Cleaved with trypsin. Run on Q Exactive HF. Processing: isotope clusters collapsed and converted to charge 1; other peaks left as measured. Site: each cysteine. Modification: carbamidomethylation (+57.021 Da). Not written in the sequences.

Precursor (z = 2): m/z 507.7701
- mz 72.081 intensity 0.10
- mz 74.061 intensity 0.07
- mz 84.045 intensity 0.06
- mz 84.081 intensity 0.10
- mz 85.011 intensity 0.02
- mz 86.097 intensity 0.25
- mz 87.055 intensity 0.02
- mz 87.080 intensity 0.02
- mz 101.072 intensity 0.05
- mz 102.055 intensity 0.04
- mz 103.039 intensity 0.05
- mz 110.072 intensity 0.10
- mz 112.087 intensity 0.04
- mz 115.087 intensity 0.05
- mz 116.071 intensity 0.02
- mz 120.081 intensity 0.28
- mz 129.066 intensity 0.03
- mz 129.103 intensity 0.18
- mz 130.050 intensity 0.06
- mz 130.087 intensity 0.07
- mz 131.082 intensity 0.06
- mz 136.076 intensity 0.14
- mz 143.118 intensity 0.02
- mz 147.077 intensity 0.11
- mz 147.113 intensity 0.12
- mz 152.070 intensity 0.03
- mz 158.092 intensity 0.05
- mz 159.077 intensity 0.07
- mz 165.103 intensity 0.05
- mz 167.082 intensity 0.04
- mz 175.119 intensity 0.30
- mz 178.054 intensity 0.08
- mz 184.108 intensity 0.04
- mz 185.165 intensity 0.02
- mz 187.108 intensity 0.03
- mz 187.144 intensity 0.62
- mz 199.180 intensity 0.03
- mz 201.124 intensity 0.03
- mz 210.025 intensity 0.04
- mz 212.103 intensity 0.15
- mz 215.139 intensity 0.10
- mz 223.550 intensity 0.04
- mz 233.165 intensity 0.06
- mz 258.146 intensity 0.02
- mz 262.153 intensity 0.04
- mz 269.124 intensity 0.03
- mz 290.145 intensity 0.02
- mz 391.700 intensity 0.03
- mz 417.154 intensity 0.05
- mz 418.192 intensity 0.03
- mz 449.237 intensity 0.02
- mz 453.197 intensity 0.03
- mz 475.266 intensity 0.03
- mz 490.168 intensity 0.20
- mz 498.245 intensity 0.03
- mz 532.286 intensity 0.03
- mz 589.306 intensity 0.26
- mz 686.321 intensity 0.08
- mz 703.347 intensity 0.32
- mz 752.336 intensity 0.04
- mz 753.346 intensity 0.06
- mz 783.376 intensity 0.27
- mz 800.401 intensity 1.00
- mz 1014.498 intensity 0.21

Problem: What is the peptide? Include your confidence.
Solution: TLPNGGNVSR
Conf.: 99%

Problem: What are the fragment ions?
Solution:
  72.08 V immonium
  74.06 a1+
  86.10 L/I immonium
  87.06 N immonium
  112.09 R-NH3 immonium
  158.09 y1-NH3+
  175.12 y1+
  184.11 int PN-CO
  187.11 int VS
  187.14 a2+
  212.10 int PN
  215.14 b2+
  262.15 y2+
  269.12 int PNG
  391.70 y8-H2O++
  475.27 y4+
  532.29 y5+
  589.31 y6+
  686.32 y7-NH3+
  703.35 y7+
  783.38 y8-NH3+
  800.40 y8+

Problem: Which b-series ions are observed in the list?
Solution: b2.

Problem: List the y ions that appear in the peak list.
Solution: y1, y2, y4, y5, y6, y7 and y8.